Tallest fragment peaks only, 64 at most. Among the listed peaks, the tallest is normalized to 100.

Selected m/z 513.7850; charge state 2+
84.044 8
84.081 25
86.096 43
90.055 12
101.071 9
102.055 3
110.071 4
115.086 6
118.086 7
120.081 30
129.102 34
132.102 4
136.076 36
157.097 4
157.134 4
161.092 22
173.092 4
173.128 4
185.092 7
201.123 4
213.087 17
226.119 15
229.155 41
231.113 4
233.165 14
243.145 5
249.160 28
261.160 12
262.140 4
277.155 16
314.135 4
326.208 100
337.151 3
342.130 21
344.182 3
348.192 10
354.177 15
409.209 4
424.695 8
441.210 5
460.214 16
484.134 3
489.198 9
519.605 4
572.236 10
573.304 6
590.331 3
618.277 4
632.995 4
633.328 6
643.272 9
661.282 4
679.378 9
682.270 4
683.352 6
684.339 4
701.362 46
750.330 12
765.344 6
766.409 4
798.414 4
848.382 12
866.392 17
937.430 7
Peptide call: FLSPQQPPL
Confidence in the match: almost certain, 99%
Modifications: none
Elemental formula: C49H75N11O13
Monoisotopic mass: 1025.5546 Da
Matched intensity: 50%
Cleavages seen: 6 of 8
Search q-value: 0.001
Protein: Cyclin-dependent kinase 13 (CDK13, Q14004)
Species: Homo sapiens
Annotation:
Imm-Q-NH3	84.044
Imm-L/I	86.096
Imm-Q	101.071
Imm-F	120.081
y1	132.102
int. SP-CO	157.097
int. LS-CO	173.128
int. SP	185.092
int. LS	201.123
int. PQ	226.119
y2	229.155
a2	233.165
b2	261.160
y3	326.208
b3	348.192
int. PQQ	354.177
int. SPQQ	441.210
b5	573.304
y6	679.378
b6-H2O	683.352
b6-NH3	684.339
b6	701.362
y7	766.409
b7	798.414

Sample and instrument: Sample organism: Homo sapiens. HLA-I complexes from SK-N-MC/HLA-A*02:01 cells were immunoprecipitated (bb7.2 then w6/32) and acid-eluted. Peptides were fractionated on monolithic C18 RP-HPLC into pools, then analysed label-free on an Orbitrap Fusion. Recorded for this sample: run type: fraction series; strain: SK-N-MC expressing HLA-A*02:01; material: cells; health: Ewing sarcoma; treatment: interferon gamma; dose: 100 IU/mL; time: 24 h; extract: HLA class I peptides (bb7.2 immunoprecipitation); fraction: 9. The peptides under study were measured in the absence of a protease digestion step. Instrument: Orbitrap Fusion, HCD.